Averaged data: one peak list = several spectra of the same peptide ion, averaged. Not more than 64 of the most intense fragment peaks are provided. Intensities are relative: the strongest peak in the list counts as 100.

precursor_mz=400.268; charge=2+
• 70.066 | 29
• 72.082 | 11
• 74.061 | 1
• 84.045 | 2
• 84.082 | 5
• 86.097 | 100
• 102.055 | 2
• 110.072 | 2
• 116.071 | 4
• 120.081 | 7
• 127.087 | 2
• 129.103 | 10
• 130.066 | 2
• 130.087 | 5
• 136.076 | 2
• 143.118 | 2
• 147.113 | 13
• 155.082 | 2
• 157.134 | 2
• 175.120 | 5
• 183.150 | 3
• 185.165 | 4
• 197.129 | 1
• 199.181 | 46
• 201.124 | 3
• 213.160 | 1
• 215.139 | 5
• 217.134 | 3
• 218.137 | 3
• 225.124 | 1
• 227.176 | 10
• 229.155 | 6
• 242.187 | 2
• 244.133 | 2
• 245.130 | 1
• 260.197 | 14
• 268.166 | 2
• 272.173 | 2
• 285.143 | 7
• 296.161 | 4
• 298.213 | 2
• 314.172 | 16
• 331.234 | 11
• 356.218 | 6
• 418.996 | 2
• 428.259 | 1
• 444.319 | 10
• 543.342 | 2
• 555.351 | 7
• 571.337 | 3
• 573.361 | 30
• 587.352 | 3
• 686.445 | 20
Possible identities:
  LLELALK, 0.99
Mods: none; Molecular formula: C38H70N8O10; Explained intensity: 71%; Bond coverage: 6 of 6; Residues the ladder does not order: none
Peaks accounted for: 147.113 y1, 260.197 y2, 331.234 y3, 444.319 y4, 573.361 y5, 686.445 y6, 227.176 b2, 356.218 b3, 129.103 y1-H2O, 130.087 y1-NH3, 242.187 y2-H2O, 555.351 y5-H2O, 199.181 a2, 296.161 int(ELA-H2O), 298.213 int(LAL), 314.172 int(ELA), 84.045 immonium E-H2O, 84.082 immonium K-NH3, 86.097 immonium L/I, 102.055 immonium E

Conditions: The sample derives from Escherichia coli. Precursor fragmentation: HCD.